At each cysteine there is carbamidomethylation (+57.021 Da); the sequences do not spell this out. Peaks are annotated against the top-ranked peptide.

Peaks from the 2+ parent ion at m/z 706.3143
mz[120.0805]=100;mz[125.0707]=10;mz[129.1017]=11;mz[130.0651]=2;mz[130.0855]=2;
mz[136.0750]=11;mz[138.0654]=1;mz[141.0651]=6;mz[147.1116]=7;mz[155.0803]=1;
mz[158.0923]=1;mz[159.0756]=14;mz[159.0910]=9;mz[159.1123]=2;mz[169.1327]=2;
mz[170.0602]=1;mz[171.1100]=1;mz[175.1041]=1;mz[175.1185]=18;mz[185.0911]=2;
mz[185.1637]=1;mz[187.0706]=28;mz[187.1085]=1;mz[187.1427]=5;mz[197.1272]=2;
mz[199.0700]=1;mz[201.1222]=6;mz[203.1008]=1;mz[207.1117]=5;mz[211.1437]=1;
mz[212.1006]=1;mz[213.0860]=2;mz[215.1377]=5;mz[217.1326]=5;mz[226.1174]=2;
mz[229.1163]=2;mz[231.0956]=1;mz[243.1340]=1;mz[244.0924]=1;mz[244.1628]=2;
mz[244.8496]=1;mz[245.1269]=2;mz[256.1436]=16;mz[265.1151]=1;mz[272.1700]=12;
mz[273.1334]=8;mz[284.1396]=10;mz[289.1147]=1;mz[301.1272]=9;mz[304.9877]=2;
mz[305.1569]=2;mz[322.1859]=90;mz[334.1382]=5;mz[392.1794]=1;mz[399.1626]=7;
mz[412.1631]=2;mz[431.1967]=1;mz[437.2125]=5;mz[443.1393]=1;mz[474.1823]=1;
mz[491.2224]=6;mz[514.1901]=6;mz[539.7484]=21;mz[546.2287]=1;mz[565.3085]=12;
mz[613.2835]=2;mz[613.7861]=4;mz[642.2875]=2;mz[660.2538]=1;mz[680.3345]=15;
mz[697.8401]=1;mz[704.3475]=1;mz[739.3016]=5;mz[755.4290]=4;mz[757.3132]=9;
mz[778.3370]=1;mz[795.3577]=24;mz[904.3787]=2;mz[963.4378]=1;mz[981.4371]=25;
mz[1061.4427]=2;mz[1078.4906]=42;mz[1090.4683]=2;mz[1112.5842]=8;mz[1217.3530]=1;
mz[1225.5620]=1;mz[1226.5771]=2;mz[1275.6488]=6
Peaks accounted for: 120.0805 imm. F, 158.0923 y1-NH3, 159.0756 a2, 159.0910 imm. W, 175.1185 y1, 187.0706 b2, 217.1326 internal FP-CO, 245.1269 internal FP, 256.1436 internal PW-CO, 284.1396 internal PW, 305.1569 y2-NH3, 322.1859 y2, 334.1382 b3, 399.1626 internal PWD, 437.2125 y3, 474.1823 internal DDKD, 491.2224 y7++, 514.1901 internal PWDD, 539.7484 y8++, 546.2287 internal FPWD, 565.3085 y4, 613.2835 y9++, 642.2875 internal PWDDK, 680.3345 y5, 757.3132 internal PWDDKD, 778.3370 y6-NH3, 795.3577 y6, 963.4378 y7-H2O, 981.4371 y7, 1078.4906 y8, 1225.5620 y9
Ranking:
#1 GEFPWDDKDFR - 99%
Chemical formula: C65H86N16O20
Theoretical neutral mass: 1410.6204 Da
Precursor mass error: -4.5 ppm
Bonds covered: 9 of 10
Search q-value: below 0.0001
Protein: Mitochondrial inner membrane m-AAA protease component AFG3L1 (Afg3l1, Q920A7)
Location: 130-140
Taxon: Mus musculus
Observed mass: 1410.614 Da

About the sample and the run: Sample: Mus musculus. Recorded for this sample: material: male germ cells; fraction: fraction 1. The peptides result from digestion with trypsin. The measurements used Q Exactive HF as the mass spectrometer and HCD for fragmentation.